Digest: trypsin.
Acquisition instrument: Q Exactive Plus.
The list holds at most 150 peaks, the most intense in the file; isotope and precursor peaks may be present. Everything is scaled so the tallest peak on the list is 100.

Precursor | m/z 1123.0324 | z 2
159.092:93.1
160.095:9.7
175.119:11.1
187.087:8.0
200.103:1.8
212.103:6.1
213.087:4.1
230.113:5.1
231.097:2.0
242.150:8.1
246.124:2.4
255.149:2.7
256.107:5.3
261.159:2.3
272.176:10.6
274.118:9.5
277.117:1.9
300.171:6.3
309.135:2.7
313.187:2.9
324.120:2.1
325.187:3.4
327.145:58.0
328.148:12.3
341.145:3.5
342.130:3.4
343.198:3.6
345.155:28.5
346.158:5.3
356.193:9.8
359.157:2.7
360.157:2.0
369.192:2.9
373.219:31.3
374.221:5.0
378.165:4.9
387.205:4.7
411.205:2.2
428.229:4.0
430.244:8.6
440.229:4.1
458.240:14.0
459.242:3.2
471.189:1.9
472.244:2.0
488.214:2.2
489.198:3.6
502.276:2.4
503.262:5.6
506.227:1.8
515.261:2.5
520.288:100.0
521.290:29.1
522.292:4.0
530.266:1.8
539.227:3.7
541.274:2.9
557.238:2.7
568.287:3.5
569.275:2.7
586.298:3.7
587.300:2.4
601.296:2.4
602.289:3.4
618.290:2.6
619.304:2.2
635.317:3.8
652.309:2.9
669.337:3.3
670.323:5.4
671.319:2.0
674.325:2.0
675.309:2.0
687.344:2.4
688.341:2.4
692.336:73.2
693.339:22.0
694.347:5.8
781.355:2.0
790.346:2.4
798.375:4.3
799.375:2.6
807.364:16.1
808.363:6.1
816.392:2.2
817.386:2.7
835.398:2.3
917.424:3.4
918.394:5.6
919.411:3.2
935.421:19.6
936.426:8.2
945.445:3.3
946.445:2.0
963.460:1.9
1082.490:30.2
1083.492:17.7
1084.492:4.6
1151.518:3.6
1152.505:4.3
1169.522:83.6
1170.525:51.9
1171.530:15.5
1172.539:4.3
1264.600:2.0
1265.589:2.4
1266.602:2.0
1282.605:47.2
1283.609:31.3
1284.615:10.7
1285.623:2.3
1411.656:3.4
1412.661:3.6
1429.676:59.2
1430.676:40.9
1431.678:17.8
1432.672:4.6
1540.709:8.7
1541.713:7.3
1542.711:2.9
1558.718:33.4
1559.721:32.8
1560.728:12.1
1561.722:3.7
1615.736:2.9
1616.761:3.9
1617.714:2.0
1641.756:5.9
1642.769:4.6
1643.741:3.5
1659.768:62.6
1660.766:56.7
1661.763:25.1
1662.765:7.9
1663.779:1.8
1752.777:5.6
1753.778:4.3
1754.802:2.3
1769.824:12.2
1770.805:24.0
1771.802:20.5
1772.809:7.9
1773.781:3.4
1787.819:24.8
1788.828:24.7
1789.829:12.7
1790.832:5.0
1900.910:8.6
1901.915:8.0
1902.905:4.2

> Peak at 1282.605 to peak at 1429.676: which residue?
Between the peaks lies a gap of 147.071, matching phenylalanine (F), for which the residue mass is 147.068.

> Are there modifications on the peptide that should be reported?
No, none.

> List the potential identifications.
ASWLQTEFLSFQDGDFPTR
Est. probability: 99%

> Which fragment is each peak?
immonium W at 159.09 | immonium W M+1 at 160.10 | y(1) at 175.12 | internal QT-H2O at 212.10 | internal TE-H2O at 213.09 | internal QT at 230.11 | internal TE at 231.10 | internal LQ at 242.15 | internal SW-CO at 246.12 | internal SW-H2O at 256.11 | internal FL at 261.16 | internal WL-CO at 272.18 | internal SW at 274.12 | internal EF at 277.12 | internal WL at 300.17 | internal LQT-H2O at 325.19 | b(3)-H2O at 327.15 | b(3)-H2O M+1 at 328.15 | internal QTE-H2O at 341.15 | internal LQT at 343.20 | b(3) at 345.16 | b(3) M+1 at 346.16 | y(3)-NH3 at 356.19 | internal QTE at 359.16 | internal DFP at 360.16 | internal SWL-H2O at 369.19 | y(3) at 373.22 | y(3) M+1 at 374.22 | internal TEF at 378.17 | internal SWL at 387.21 | internal WLQ at 428.23 | a(4) at 430.24 | b(4)-H2O at 440.23 | b(4) at 458.24 | b(4) M+1 at 459.24 | y(4)-H2O at 502.28 | y(4)-NH3 at 503.26 | internal QTEF at 506.23 | internal SWLQ at 515.26 | y(4) at 520.29 | y(4) M+1 at 521.29 | y(4) M+2 at 522.29 | b(5)-H2O at 568.29 | b(5)-NH3 at 569.28 | b(5) at 586.30 | b(5) M+1 at 587.30 | y(5)-NH3 at 618.29 | y(5) at 635.32 | b(6)-H2O at 669.34 | b(6)-NH3 at 670.32 | y(6)-H2O at 674.33 | y(6)-NH3 at 675.31 | b(6) at 687.34 | y(6) at 692.34 | y(6) M+1 at 693.34 | y(6) M+2 at 694.35 | b(7)-H2O at 798.38 | b(7)-H2O M+1 at 799.38 | y(7) at 807.36 | y(7) M+1 at 808.36 | b(7) at 816.39 | y(8)-NH3 at 918.39 | y(8) at 935.42 | y(8) M+1 at 936.43 | b(8)-H2O at 945.45 | b(8)-H2O M+1 at 946.45 | b(8) at 963.46 | y(9) at 1082.49 | y(9) M+1 at 1083.49 | y(9) M+2 at 1084.49 | y(10)-H2O at 1151.52 | y(10)-NH3 at 1152.51 | y(10) at 1169.52 | y(10) M+1 at 1170.53 | y(10) M+2 at 1171.53 | y(10) M+3 at 1172.54 | y(11)-H2O at 1264.60 | y(11)-NH3 at 1265.59 | y(11)-NH3 M+1 at 1266.60 | y(11) at 1282.61 | y(11) M+1 at 1283.61 | y(11) M+2 at 1284.62 | y(11) M+3 at 1285.62 | y(12)-H2O at 1411.66 | y(12)-H2O M+1 at 1412.66 | y(12) at 1429.68 | y(12) M+1 at 1430.68 | y(12) M+2 at 1431.68 | y(12) M+3 at 1432.67 | y(13)-H2O at 1540.71 | y(13)-H2O M+1 at 1541.71 | y(13)-H2O M+2 at 1542.71 | y(13) at 1558.72 | y(13) M+1 at 1559.72 | y(13) M+2 at 1560.73 | y(13) M+3 at 1561.72 | y(14)-H2O at 1641.76 | y(14)-H2O M+1 at 1642.77 | y(14) at 1659.77 | y(14) M+1 at 1660.77 | y(14) M+2 at 1661.76 | y(14) M+3 at 1662.77 | y(15)-H2O at 1769.82 | y(15)-NH3 at 1770.81 | y(15)-NH3 M+1 at 1771.80 | y(15)-NH3 M+2 at 1772.81 | y(15) at 1787.82 | y(15) M+1 at 1788.83 | y(15) M+2 at 1789.83 | y(15) M+3 at 1790.83 | y(16) at 1900.91 | y(16) M+1 at 1901.92 | y(16) M+2 at 1902.91